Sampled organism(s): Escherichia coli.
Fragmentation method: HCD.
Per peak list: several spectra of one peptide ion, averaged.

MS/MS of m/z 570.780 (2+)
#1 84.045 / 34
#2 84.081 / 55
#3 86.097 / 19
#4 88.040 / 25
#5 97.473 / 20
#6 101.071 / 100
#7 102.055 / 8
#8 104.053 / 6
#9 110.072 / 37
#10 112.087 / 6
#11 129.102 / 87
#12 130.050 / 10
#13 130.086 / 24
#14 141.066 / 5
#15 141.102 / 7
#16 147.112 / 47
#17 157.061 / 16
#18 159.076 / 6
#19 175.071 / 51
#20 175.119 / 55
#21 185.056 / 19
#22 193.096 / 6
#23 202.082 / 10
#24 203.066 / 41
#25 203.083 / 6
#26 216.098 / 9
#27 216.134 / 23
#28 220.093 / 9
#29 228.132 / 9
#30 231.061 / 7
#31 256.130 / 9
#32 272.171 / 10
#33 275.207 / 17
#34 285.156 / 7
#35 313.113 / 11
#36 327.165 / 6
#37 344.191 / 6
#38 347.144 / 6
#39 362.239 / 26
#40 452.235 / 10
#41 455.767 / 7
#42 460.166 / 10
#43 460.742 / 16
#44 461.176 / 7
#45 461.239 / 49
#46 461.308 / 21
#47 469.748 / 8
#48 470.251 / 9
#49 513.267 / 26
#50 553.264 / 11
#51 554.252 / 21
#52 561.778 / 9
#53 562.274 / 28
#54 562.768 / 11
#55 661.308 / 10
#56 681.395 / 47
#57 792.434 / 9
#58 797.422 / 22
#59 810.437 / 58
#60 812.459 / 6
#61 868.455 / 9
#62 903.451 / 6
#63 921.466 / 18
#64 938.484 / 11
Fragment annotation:
  147.112 y1
  275.207 y2
  362.239 y3
  461.308 y4
  681.395 y5
  810.437 y6
  938.484 y7
  469.748 y7²⁺
  513.267 y8²⁺
  203.066 b2
  460.166 b4
  129.102 y1-H2O
  130.086 y1-NH3
  792.434 y6-H2O
  921.466 y7-NH3
  460.742 y7-H2O²⁺
  461.239 y7-NH3²⁺
  185.056 b2-H2O
  313.113 b3-H2O
  88.040 a1
  175.071 a2
  561.778 precursor-H2O²⁺
  562.274 precursor-NH3²⁺
  216.098 int(SQ)
  216.134 int(SK)
  84.045 imm E-H2O
  84.081 imm K-NH3
  101.071 imm Q
  102.055 imm E
  470.251 y7²⁺ isotope
  562.768 precursor-NH3²⁺ isotope
Plausible peptides:
1) DSQEY(+57.02)VSKK, 99%
Share of listed intensity explained: 70%; From protein: Fructose-bisphosphate aldolase class 2 (fbaA, P0AB71); Species: Escherichia coli; Order not shown by the fragments: none